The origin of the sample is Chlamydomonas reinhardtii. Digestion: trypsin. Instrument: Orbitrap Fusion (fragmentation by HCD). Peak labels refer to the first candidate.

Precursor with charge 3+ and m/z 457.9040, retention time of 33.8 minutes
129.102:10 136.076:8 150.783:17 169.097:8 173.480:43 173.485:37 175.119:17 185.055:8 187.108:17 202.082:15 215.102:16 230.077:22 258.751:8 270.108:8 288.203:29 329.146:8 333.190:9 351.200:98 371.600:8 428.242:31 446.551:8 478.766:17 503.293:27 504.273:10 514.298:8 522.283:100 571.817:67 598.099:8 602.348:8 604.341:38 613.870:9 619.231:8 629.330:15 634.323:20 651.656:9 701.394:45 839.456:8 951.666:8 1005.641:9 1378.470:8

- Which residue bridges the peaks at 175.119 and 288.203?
  The peaks are 113.084 apart, matching leucine or isoleucine (L/I) with residue mass 113.084.

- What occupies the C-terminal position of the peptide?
  Arginine (R).

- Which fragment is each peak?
  175.12 is y1 | 202.08 is a2 | 230.08 is b2 | 288.20 is y2 | 329.15 is b3 | 428.24 is y8++ | 478.77 is y9++ | 514.30 is y4 | 522.28 is y10++ | 571.82 is y11++ | 629.33 is y12++

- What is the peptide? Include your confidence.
  NDVSTGGARPELR
Match probability: 99%
Other candidates: none close

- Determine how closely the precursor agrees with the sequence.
  Expected m/z 457.9040; deviation -0.1 ppm.

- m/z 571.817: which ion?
  What appears at m/z 571.817 is y11++, namely the last 11 residues (VSTGGARPELR), charge 2+.

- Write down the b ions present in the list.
  b2 and b3.